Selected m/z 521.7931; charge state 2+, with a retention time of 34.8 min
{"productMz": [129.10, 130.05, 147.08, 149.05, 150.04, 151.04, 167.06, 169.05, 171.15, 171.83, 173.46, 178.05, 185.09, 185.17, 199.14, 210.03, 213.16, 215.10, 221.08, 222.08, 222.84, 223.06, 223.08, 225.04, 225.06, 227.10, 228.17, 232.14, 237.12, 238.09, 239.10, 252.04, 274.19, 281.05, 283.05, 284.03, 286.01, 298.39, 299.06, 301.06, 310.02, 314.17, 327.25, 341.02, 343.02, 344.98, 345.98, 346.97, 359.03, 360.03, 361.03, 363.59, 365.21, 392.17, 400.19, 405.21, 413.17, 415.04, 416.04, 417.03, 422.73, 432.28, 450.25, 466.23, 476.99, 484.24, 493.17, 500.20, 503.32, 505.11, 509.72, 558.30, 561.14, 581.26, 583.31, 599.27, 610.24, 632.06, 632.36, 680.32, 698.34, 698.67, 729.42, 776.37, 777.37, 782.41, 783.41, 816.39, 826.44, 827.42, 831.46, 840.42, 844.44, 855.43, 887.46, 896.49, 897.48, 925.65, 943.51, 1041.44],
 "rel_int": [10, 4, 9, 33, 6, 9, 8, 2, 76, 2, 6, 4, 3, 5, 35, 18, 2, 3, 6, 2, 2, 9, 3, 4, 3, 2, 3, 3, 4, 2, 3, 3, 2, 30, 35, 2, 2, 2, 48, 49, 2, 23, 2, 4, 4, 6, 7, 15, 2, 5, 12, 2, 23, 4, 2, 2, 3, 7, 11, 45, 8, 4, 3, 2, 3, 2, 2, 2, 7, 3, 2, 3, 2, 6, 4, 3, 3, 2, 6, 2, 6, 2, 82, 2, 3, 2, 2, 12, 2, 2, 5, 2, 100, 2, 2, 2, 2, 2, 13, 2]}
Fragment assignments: y8 844.44, y7 729.42, a2 171.15, b2 199.14, b3 314.17, y7²⁺ 365.21, y9 943.51, y1-H2O 129.10, y8²⁺ 422.73, y5 503.32, y6 632.36, b7 698.34, y4 432.28, internal PEASVV 583.31, internal DPEA 413.17, internal VD 215.10, y2-H2O 228.17, y8-H2O 826.44, y8-NH3 827.42, internal PEASV 484.24, b7-H2O 680.32, internal PE 227.10
Interpretation: VVDPEASVVK
Confidence: 0.99
Modifications: none
Precursor mass error: +1.0 ppm
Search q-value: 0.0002
From protein: SPFH domain protein (cbdbA831, A0A916KMH1)
Residues: 96-105
Residues whose order the peaks leave open: V8-K10

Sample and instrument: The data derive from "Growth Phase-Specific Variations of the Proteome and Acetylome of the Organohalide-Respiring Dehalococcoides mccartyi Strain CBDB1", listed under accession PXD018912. Species: Dehalococcoides mccartyi CBDB1. Sample details: strain: CBDB1; material: cells; medium: carbonate-buffered synthetic medium with acetate, hydrogen and 1,2,3-trichlorobenzene. The digesting enzyme was trypsin.